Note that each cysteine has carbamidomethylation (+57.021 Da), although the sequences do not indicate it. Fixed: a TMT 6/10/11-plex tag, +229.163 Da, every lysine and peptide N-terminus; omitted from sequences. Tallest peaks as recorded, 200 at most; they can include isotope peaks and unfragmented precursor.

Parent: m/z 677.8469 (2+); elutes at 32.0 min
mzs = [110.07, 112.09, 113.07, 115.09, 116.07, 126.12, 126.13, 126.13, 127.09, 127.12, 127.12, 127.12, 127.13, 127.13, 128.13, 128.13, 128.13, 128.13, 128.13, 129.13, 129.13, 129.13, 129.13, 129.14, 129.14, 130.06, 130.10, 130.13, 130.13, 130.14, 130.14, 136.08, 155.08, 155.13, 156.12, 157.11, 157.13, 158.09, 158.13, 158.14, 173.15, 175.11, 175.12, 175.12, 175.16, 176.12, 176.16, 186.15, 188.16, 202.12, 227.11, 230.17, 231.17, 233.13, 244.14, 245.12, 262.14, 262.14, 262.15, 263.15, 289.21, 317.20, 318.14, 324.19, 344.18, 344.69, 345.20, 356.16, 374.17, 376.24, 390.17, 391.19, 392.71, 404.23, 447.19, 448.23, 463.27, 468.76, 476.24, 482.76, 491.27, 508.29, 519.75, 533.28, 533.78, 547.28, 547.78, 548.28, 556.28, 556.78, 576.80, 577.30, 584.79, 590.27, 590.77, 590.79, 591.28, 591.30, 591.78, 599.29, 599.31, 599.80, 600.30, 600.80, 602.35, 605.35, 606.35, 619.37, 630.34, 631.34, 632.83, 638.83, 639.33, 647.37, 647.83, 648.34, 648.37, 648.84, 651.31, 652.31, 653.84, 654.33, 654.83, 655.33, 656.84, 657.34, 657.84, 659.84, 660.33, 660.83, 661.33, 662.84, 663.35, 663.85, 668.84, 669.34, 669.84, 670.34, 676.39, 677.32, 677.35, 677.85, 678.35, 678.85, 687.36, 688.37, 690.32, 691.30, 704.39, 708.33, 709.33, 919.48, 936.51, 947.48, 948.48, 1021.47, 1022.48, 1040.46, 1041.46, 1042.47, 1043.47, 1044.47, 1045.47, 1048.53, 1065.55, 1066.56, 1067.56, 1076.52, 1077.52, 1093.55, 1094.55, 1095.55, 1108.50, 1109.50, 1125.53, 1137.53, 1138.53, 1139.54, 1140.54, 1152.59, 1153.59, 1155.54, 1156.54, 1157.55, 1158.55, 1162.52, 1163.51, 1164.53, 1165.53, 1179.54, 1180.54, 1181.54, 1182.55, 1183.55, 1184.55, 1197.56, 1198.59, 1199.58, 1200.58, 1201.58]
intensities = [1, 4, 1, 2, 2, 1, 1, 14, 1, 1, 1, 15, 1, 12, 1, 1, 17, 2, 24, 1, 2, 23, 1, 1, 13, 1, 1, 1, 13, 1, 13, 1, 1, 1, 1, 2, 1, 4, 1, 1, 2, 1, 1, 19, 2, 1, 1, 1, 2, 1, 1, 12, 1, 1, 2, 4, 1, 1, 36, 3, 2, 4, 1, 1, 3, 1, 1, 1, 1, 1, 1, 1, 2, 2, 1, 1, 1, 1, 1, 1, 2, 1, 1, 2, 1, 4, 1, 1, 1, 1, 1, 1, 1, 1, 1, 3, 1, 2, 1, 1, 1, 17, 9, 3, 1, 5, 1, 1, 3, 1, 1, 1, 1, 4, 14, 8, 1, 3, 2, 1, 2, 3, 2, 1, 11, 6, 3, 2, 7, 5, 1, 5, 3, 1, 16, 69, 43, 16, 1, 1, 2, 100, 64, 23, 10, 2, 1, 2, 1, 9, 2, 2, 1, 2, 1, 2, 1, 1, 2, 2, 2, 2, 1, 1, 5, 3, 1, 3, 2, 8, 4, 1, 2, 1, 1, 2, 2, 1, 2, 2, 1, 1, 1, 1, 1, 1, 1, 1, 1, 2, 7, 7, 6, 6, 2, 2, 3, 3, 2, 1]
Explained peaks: 677.85: precursor++; 669.34: precursor-NH3++; 678.35: precursor++ iso1; 669.84: precursor-NH3++ iso1; 262.15: y2; 128.13: reporter; 678.85: precursor++ iso2; 129.13: reporter; 175.12: y1; 128.13: reporter; 670.34: precursor-NH3++ iso2; 668.84: precursor-H2O++; 127.12: reporter; 126.13: reporter; 129.14: reporter; 130.13: reporter; 130.14: reporter; 230.17: intact tag; 127.13: reporter; 687.36: b5-NH3; 708.33: y6; 1093.55: b8; 1065.55: a8; 112.09: immonium R-NH3; 1094.55: b8 iso1; 245.12: y2-NH3; 547.28: b8++; 158.09: y1-NH3; 647.37: b4; 317.20: b1; 1076.52: b8-NH3; 263.15: y2 iso1; 1066.56: a8 iso1; 344.18: b5-NH3++; 630.34: b4-NH3; 590.79: b9++; 947.48: b7-NH3; 709.33: y6 iso1; 688.37: b5-NH3 iso1; 404.23: b2; 129.13: reporter; 651.31: y5; 392.71: b6-NH3++; 289.21: a1; 591.30: b9++ iso1; 128.13: reporter; 491.27: b3; 691.30: y6-NH3; 157.11: y1-H2O; 1077.52: b8-NH3 iso1; 1021.47: y9-NH3; 244.14: y2-H2O; 547.78: b8++ iso1; 128.13: reporter; 127.12: reporter; 130.13: reporter; 948.48: b7-NH3 iso1; 129.13: reporter; 176.12: y1 iso1; 126.13: reporter; 447.19: internal-GPYE; 476.24: y8++; 652.31: y5 iso1; 519.75: y9++; 391.19: y3; 376.24: a2; 704.39: b5; 463.27: a3; 390.17: internal-PYE; 155.08: internal-GP; 1095.55: b8 iso2; 690.32: y6-H2O; 231.17: intact tag iso1; 128.13: reporter; 548.28: b8++ iso2; 318.14: internal-GPY; 1022.48: y9-NH3 iso1; 130.14: reporter; 127.09: internal-GP-CO; 129.13: reporter; 648.37: b4 iso1; 136.08: immonium Y; 127.12: reporter; 1067.56: a8 iso2; 631.34: b4-NH3 iso1; 619.37: a4; 482.76: b7++; 374.17: y3-NH3; 129.14: reporter; 344.69: b5-NH3++ iso1; 127.13: reporter; 126.12: reporter; 676.39: a5
Best hit: SSSRGPYESR
Reliability: 0.99
Other candidates: none
PTMs: only the fixed ones | Molecular formula: C53[13C]4H92N17[15N]O20 | Precursor mass error: -3.5 ppm | Bond coverage: 8 of 9 | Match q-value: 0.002 | Taxon: Homo sapiens | Order not fixed by the main ion series: P6-Y7

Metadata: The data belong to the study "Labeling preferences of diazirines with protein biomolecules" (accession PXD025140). Taxonomy: Homo sapiens. Conditions of this sample: strain: SK-N-SH; material: cells; extract: streptavidin enrichment of probe-labelled proteins, tryptic peptides; fraction: fraction 1. Enzyme: trypsin. Run on Orbitrap Fusion, fragmented with HCD.